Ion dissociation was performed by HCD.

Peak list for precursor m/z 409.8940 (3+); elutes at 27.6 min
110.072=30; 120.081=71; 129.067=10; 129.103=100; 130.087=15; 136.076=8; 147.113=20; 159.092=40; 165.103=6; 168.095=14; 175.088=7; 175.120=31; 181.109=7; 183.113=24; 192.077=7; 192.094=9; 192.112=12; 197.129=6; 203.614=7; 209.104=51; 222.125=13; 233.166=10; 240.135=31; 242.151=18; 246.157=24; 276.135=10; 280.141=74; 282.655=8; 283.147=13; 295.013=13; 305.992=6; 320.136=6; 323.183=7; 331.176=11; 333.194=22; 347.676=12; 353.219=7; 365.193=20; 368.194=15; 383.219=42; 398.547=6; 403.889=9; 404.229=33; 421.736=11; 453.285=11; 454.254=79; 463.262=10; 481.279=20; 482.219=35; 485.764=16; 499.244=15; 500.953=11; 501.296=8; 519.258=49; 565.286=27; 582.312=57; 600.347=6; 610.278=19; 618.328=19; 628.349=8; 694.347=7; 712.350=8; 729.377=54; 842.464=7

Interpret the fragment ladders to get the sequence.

Precursor m/z 409.8940 at 3+ works out to 1226.660 Da neutral mass.

y series from the C-terminal end, starting value H2O + H+ (19.018):
y1 175.120: +156.102 = R
y2 246.157: +71.037 = A
y3 383.219: +137.062 = H
y4 454.254: +71.035 = A
y5 582.312: +128.058 = Q
y6 729.377: +147.065 = F
y7 842.464: +113.087 = L/I
From the last y ion to the whole peptide (MH+): 385.20 = a gap, not read here

Partial sequence: [gap 385.20]LFQAHAR. L stands for leucine or isoleucine, which have the same mass.

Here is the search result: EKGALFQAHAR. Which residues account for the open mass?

The gap of 385.20 is EKGA, calculated 385.196.
Calculated mass 1226.652 Da; observed 1226.660 Da.

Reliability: high
Matched peaks: y(4) 454.254; F immonium 120.081; y(5) 582.312; y(6) 729.377; y(3) 383.219; b(2)-H2O 240.135; y(1) 175.120; H immonium 110.072; y(5)-NH3 565.286; y(2) 246.157; b(5)-H2O 481.279; y(6)++ 365.193; int. GAL 242.151; y(9)++ 485.764; b(4)-H2O 368.194; y(5)-NH3++ 283.147; y(3)++ 192.112; y(7)++ 421.736; int. FQ 276.135; int. GA 129.067; precursor-H2O+++ 403.889; b(6)-H2O 628.349; y(6)-NH3 712.350; y(7) 842.464
Likely co-fragmented peptide: AHAMAQVDAWK/3 at m/z 409.87, with y(1) 147.113; b(2) 209.104; b(3) 280.141; y(2) 333.194; y(3) 404.229; b(5) 482.219; y(4) 519.258; b(6) 610.278; y(5) 618.328